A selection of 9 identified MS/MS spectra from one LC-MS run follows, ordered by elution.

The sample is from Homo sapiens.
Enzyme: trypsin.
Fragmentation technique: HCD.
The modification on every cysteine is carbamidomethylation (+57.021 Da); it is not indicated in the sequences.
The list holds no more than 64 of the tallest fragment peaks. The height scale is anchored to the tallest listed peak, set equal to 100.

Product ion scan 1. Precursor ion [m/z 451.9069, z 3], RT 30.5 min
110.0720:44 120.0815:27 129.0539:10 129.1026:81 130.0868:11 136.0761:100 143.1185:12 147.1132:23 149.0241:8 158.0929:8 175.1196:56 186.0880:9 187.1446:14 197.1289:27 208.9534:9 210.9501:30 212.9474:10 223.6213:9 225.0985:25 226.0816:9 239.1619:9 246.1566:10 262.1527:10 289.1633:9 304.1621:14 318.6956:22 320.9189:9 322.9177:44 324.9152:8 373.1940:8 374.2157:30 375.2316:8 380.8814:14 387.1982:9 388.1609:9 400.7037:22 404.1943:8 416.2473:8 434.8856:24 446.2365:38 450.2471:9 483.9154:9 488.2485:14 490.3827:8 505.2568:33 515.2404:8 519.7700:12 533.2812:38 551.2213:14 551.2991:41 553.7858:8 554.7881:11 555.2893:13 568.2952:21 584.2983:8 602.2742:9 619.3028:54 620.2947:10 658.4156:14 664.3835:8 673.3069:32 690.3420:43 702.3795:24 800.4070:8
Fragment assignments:
175.12	y1
619.30	y5
110.07	immonium H
690.34	y6
551.30	b5
533.28	b5-H2O
446.24	precursor-NH3^3+
505.26	y4
673.31	y6-NH3
374.22	y3
555.29	b10^2+ M+1
554.79	b10^2+
246.16	y2
602.27	y5-NH3
450.25	b4
664.38	b6
158.09	y1-NH3
Proposed peptide: IAHQTIANMQAR
Estimated probability: 99%
Modifications: none | Elemental formula: C56H96N20O17S | Precursor error: +0.4 ppm | Share of listed intensity explained: 37% | Bond coverage: 8 of 11 | Source protein: Centrosomal protein of 290 kDa (CEP290, O15078)

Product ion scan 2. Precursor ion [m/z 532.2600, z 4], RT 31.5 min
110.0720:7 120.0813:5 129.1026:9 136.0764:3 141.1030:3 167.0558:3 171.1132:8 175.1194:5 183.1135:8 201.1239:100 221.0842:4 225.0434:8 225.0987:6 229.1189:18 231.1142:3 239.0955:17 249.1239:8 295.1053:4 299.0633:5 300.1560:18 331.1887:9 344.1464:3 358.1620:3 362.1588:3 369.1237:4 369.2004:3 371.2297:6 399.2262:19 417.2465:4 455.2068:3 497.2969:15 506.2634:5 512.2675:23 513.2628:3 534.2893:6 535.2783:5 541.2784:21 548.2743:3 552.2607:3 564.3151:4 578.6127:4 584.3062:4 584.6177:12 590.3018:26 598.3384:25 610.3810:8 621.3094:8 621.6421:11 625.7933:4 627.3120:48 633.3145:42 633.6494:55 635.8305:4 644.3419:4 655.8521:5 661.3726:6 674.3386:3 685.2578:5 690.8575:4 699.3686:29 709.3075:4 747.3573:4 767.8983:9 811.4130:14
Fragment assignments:
201.12	a2
633.65	y16^3+ M+1
633.31	y16^3+
699.37	y12^2+
590.30	y15^3+
598.34	y10^2+
512.27	y13^3+
541.28	y14^3+
399.23	y10^3+
229.12	b2
497.30	y4
811.41	y14^2+
767.90	y13^2+
129.10	y1-H2O
171.11	int IG
610.38	y5
110.07	immonium H
225.10	int SH
655.85	y11^2+
120.08	immonium F
709.31	b12^2+
690.86	y12-NH3^2+
358.16	b3
Proposed peptide: DLEFSHSDSRDQVIGHRK
Estimated probability: 90%
Modifications: none | Elemental formula: C89H140N30O31 | Precursor error: -9.0 ppm | Share of listed intensity explained: 63% | Bond coverage: 10 of 17 | Source protein: SURP and G-patch domain-containing protein 2 (SUGP2, Q8IX01)

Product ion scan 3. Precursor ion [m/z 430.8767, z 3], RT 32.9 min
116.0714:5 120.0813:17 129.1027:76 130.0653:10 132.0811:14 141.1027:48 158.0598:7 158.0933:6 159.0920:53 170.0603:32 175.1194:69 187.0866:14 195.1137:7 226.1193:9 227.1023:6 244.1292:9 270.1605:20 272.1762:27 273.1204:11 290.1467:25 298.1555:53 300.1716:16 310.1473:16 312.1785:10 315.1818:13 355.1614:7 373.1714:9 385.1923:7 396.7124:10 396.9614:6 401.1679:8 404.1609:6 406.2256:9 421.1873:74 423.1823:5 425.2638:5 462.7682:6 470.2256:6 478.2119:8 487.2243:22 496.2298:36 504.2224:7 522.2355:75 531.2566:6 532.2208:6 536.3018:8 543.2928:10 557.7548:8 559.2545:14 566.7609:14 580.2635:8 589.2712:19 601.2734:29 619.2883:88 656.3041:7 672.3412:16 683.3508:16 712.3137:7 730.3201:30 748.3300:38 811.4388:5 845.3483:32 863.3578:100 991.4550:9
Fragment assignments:
863.36	y7
619.29	y5
522.24	y4
421.19	y3
175.12	y1
159.09	immonium W
748.33	y6
496.23	y8^2+
845.35	y7-H2O
730.32	y6-H2O
601.27	y5-H2O
272.18	a2
290.15	y2
487.22	y8-H2O^2+
589.27	y9^2+
310.15	y5^2+
300.17	b2
672.34	b5
559.25	int WKDE
315.18	int WK
273.12	y2-NH3
543.29	b4
244.13	int KD
373.17	int KDE
991.46	y8
580.26	y9-H2O^2+
504.22	y4-H2O
355.16	int KDE-H2O
470.23	int KDEP
227.10	int EP
158.09	y1-NH3
404.16	y3-NH3
423.18	y7-H2O^2+
Proposed peptide: LWKDEPTMDR
Estimated probability: 99%
Modifications: none | Elemental formula: C56H87N15O18S | Precursor error: +0.7 ppm | Share of listed intensity explained: 66% | Bond coverage: 9 of 9 | Source protein: Rab-3A-interacting protein (RAB3IP, Q96QF0)

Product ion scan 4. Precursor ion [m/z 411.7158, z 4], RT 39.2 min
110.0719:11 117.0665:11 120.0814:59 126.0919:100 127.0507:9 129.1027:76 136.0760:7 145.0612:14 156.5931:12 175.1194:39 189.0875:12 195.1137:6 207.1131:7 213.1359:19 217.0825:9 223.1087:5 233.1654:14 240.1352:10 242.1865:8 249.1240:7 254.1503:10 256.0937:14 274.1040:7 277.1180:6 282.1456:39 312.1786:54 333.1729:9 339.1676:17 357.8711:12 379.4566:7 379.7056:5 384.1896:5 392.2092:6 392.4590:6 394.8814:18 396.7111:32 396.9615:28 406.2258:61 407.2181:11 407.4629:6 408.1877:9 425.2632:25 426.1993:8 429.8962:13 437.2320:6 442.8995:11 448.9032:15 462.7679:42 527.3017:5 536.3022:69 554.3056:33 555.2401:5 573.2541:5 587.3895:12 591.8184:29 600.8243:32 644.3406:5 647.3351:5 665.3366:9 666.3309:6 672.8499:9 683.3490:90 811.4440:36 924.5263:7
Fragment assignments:
683.35	y5
536.30	y8^2+
406.23	y6^2+
120.08	immonium F
312.18	y2
462.77	y7^2+
282.15	b2-H2O
175.12	y1
811.44	y6
554.31	y4
600.82	y9^2+
591.82	y9-H2O^2+
425.26	y3
213.14	y3^2+
339.17	b3-H2O
448.90	y11^3+
256.09	int GSE-H2O
145.06	int GS
429.90	y10^3+
156.59	y2^2+
189.09	int SE-CO
357.87	y8^3+
117.07	int GS-CO
407.22	precursor-H2O^4+
110.07	immonium H
333.17	y5-H2O^2+
217.08	int SE
665.34	y5-H2O
672.85	y11^2+
127.05	int GS-H2O
242.19	int LK
426.20	b4-H2O
249.12	int EF-CO
274.10	int GSE
924.53	y7
277.12	int EF
407.46	precursor-NH3^4+
644.34	y10^2+
555.24	b5-H2O
527.30	y8-H2O^2+
573.25	b5
Proposed peptide: [Acetyl]-EKGSEFLKEELHR
Estimated probability: 99%
Modifications: acetylation on the N-terminus | Elemental formula: C72H114N20O24 | Precursor error: +1.6 ppm | Share of listed intensity explained: 69% | Bond coverage: 11 of 12 | Source protein: Guanine nucleotide exchange factor for Rab-3A (RAB3IL1, Q8TBN0)

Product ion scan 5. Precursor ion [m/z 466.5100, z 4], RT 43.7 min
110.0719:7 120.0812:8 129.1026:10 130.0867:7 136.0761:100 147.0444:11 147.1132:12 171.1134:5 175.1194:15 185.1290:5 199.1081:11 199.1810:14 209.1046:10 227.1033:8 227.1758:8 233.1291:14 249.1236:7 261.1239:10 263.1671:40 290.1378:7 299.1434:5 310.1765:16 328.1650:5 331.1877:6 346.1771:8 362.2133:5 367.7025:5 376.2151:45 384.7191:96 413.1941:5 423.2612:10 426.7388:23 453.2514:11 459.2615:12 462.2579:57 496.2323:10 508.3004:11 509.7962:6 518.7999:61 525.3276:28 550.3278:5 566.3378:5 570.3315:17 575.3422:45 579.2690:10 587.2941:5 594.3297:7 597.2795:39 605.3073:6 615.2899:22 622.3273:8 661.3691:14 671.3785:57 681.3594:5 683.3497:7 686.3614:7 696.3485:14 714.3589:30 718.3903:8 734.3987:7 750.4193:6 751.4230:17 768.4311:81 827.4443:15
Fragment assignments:
518.80	y9^2+
462.26	y8^2+
575.34	y10^2+
376.22	y6^2+
263.17	y4^2+
597.28	b6-H2O
714.36	b7
525.33	y4
426.74	y7^2+
615.29	b6
751.42	y6
175.12	y1
827.44	b8
696.35	b7-H2O
199.18	int LL-CO
199.11	int TP
508.30	y4-NH3
453.25	y8-H2O^2+
209.10	b2
496.23	b5-H2O
718.39	b14^2+
227.10	int PE
120.08	immonium F
227.18	int LL
734.40	y6-NH3
249.12	int FT
110.07	immonium H
686.36	a7
509.80	y9-H2O^2+
413.19	b4
185.13	int LA
587.29	a6
566.34	y10-H2O^2+
299.14	b6-H2O^2+
171.11	int TP-CO
367.70	y6-NH3^2+
Proposed peptide: HAGFTTVLLATPEPPRR
Estimated probability: 99%
Modifications: none | Elemental formula: C84H135N25O23 | Precursor error: -2.9 ppm | Share of listed intensity explained: 53% | Bond coverage: 11 of 16 | Source protein: Transmembrane protein 102 (TMEM102, Q8N9M5)

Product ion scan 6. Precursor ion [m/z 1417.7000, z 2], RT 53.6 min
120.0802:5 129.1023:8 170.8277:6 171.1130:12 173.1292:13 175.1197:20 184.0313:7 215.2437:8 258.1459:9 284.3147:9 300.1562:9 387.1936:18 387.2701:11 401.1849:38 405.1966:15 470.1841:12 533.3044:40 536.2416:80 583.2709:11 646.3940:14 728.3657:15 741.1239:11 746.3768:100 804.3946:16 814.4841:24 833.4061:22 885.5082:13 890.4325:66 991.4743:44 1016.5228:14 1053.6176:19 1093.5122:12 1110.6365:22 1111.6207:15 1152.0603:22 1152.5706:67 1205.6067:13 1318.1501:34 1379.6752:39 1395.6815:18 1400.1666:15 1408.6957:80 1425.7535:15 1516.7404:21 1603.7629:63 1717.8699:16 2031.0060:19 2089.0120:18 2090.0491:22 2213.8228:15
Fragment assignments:
746.38	y6
536.24	y4
1408.70	precursor-H2O^2+
890.43	y8
1603.76	y15
991.47	y9
1379.68	y13
401.18	b4-H2O
833.41	y7
1152.06	y23^2+
1516.74	y14
2031.01	y20
387.19	y3-H2O
2089.01	b22
804.39	b8
405.20	y3
728.37	b15^2+
1205.61	y11
173.13	a2
171.11	int GL
258.15	y2-H2O
129.10	y1-H2O
Proposed peptide: SLMSISNAGSGLLSHSSTLTGSPIMEEK
Estimated probability: 90%
Modifications: none | Elemental formula: C118H200N32O44S2 | Precursor error: +0.6 ppm | Share of listed intensity explained: 60% | Bond coverage: 12 of 27 | Source protein: Angiomotin (AMOT, Q4VCS5)

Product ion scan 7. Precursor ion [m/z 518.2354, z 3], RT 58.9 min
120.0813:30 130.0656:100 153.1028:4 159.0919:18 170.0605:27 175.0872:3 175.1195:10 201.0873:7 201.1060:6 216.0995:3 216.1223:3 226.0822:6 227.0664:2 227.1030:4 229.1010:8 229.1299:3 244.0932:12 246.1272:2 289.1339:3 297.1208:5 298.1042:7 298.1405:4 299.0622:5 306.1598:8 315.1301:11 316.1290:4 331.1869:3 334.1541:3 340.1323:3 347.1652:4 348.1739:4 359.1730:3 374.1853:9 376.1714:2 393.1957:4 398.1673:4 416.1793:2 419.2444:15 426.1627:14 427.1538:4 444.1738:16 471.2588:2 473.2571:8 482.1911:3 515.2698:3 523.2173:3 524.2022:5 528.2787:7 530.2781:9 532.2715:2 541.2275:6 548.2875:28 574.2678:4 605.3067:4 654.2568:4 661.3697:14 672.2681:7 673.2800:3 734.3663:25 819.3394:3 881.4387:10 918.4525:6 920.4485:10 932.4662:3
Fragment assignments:
120.08	immonium F
548.29	y4
734.37	y5
159.09	immonium W
444.17	b4
419.24	y3
426.16	b4-H2O
244.09	b2
315.13	b3
881.44	y6
175.12	y1
530.28	y4-H2O
229.10	int PM
306.16	y2
201.09	int AE
298.10	b3-NH3
672.27	b6
226.08	b2-H2O
201.11	int PM-CO
541.23	b5
297.12	b3-H2O
524.20	b5-NH3
227.10	int EP
298.14	int AEP
654.26	b6-H2O
316.13	int WE
289.13	y2-NH3
334.15	int FW
523.22	b5-H2O
359.17	y5-NH3^2+
819.34	b7
216.10	a2
227.07	b2-NH3
416.18	a4
376.17	int PMF
Proposed peptide: QDAEPMFWEIMR
Estimated probability: 99%
Modifications: none | Elemental formula: C69H101N17O20S2 | Precursor error: -0.4 ppm | Share of listed intensity explained: 55% | Bond coverage: 10 of 11 | Source protein: Guanine nucleotide exchange factor for Rab-3A (RAB3IL1, Q8TBN0)

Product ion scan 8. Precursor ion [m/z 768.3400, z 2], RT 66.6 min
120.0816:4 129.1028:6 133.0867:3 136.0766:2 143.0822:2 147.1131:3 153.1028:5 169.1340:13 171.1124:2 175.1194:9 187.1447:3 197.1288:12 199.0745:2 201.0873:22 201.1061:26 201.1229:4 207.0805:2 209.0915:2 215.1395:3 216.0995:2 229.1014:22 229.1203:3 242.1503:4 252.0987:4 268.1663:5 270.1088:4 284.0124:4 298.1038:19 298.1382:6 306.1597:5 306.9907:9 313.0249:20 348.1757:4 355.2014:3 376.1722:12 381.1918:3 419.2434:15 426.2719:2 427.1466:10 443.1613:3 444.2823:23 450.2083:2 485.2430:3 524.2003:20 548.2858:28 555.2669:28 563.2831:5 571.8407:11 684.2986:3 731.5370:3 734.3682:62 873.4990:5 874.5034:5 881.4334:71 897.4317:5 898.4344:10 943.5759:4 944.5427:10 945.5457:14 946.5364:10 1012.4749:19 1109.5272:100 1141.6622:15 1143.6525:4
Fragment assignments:
1109.53	y8
881.43	y6
734.37	y5
555.27	y8^2+
548.29	y4
201.11	int PM-CO
229.10	int PM
201.09	int AE
524.20	b5
298.10	b3
1012.47	y7
419.24	y3
376.17	int PMF
427.15	b4
175.12	y1
298.14	int AEP
306.16	y2
120.08	immonium F
270.11	a3
199.07	a2
Proposed peptide: [Gln->pyro-Glu]-QDAEPMFWEIMR
Estimated probability: 99%
Modifications: cyclisation to pyroglutamate on the N-terminus | Elemental formula: C69H98N16O20S2 | Precursor error: +4.5 ppm | Share of listed intensity explained: 65% | Bond coverage: 9 of 11 | Source protein: Guanine nucleotide exchange factor for Rab-3A (RAB3IL1, Q8TBN0)

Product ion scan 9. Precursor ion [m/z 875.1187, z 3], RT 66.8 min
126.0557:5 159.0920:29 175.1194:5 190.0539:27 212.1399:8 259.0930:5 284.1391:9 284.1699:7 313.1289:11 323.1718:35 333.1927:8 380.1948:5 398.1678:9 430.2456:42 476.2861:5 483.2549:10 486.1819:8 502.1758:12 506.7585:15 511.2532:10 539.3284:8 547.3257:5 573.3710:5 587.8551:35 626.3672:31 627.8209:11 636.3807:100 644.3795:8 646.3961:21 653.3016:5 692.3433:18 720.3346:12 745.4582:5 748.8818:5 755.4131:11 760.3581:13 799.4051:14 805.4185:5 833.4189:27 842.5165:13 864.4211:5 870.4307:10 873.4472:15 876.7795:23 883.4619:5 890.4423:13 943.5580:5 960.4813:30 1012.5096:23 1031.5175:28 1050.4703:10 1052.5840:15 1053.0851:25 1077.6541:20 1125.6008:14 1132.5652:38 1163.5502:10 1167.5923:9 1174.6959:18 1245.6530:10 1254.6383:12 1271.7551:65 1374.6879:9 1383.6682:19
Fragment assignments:
636.38	y12^2+
1271.76	y12
430.25	y3
323.17	int PPQ
587.86	y11^2+
626.37	y5
159.09	immonium W
190.05	b1
1053.09	y20^2+ M+1
1077.65	y10
1174.70	y11
1052.58	y20^2+
502.18	b4-H2O
511.25	int PDQGL
398.17	int PDQG
539.33	y10^2+
333.19	y2
476.29	int PPPLA
547.33	int PPPLAA
380.19	int GPPQ
Proposed peptide: [Acetyl]-M[Oxidation]WSGPPQPDQGLPPPLAAVPVPWK
Estimated probability: 90%
Modifications: acetylation on the N-terminus and oxidation on M1 | Elemental formula: C124H183N29O32S | Precursor error: +1.4 ppm | Share of listed intensity explained: 48% | Bond coverage: 8 of 23 | Source protein: Guanine nucleotide exchange factor for Rab-3A (RAB3IL1, Q8TBN0)